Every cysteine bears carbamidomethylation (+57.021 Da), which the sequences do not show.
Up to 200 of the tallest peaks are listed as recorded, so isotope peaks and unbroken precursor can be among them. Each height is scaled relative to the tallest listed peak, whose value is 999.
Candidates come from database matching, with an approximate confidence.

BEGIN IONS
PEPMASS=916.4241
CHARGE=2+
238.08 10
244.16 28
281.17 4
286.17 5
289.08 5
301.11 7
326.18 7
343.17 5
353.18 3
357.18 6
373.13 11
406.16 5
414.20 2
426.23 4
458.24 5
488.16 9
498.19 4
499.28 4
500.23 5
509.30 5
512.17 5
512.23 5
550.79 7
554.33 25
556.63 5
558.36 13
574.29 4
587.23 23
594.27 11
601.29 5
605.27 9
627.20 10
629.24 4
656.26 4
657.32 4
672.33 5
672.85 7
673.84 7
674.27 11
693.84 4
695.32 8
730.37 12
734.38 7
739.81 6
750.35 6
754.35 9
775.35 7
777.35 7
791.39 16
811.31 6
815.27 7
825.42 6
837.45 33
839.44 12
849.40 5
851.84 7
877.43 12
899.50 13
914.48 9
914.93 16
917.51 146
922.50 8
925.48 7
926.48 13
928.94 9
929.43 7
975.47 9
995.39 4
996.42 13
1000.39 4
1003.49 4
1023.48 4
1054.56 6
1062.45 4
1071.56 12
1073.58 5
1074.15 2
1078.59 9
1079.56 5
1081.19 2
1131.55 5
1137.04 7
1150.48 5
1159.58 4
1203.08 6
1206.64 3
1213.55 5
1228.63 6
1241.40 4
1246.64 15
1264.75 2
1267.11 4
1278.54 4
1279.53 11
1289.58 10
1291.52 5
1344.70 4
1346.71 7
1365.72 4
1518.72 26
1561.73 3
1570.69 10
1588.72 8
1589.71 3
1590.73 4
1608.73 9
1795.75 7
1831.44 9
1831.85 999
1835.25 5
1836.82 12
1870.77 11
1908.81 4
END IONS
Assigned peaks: y2 = 244.16, y5 = 554.33, y8 = 837.45, y10 = 1071.56, y13 = 1344.70, y13++ = 672.85, y14++ = 730.37, b4 = 373.13, b5 = 488.16, b6 = 587.23, b7 = 674.27, b10 = 995.39, b13 = 1278.54, b7-H2O = 656.26, b16-H2O = 1570.69, precursor = 1831.85
Best candidate: GDEADVSSPHPGEPNVPK - probable, 90%
Chemical formula: C77H118N22O30 | Precursor mass error: -2.6 ppm | Backbone bonds with an ion: 8 of 17 | Protein match: Inositol 1,4,5-triphosphate receptor associated 1 (IRAG1, Q9Y6F6) | Position in protein: 229-246 | Organism: Homo sapiens

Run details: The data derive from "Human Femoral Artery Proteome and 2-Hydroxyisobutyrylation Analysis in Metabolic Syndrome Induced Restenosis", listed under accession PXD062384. The specimen is from Homo sapiens. enzyme=trypsin. What were the spectra measured on? timsTOF Pro. Charge deconvolution was applied to those fragments whose charge was readable.